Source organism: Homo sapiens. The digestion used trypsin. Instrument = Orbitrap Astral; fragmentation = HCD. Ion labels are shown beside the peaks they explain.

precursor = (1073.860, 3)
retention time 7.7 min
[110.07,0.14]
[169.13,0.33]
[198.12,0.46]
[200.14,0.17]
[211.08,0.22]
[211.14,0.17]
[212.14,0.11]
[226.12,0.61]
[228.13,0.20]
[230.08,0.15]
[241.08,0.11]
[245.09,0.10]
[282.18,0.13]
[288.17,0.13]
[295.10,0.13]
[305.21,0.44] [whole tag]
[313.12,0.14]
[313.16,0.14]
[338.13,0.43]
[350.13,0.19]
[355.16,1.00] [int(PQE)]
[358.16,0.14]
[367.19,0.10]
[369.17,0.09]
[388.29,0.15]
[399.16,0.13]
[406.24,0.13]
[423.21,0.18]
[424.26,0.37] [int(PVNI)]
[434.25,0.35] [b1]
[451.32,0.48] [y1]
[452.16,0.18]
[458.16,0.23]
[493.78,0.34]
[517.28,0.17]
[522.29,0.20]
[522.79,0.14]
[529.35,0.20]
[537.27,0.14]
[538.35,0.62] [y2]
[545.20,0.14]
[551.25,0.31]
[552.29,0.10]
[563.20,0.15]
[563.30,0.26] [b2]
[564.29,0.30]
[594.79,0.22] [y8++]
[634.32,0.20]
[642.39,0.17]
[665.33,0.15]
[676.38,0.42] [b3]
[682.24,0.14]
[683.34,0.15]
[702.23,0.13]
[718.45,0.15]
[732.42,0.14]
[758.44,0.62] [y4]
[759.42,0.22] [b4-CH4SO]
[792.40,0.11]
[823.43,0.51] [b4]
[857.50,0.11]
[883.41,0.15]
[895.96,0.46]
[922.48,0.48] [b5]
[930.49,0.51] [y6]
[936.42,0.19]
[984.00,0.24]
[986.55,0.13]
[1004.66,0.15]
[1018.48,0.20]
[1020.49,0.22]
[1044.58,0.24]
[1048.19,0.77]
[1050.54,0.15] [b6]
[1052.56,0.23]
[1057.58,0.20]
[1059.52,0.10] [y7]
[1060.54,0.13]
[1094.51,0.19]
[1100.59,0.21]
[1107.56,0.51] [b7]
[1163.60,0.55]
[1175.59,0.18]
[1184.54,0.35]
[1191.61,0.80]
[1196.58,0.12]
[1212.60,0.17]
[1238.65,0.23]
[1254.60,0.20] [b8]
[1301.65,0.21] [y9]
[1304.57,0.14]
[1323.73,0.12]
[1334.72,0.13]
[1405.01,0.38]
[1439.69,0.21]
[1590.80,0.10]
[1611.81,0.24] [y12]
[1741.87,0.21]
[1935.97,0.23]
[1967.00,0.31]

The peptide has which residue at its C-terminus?
K, lysine.

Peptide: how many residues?
23 amino acid residues.

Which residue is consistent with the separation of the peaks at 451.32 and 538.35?
gap=87.03; residue=serine (S); residue mass=87.03

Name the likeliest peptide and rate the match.
[TMTpro]-EEIM[Oxidation]VQGM[Oxidation]PQEPVNIEEGDGYSK[TMTpro]
Certainty: firm

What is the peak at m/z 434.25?
The peak at m/z 434.25 is b1: the first residue (E), charge 1+.

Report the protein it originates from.
Ankyrin-2 (ANK2, Q01484), residues 3916 to 3938.

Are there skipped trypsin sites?
Count: 0.

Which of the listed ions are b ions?
b1, b2, b3, b4, b5, b6, b7 and b8.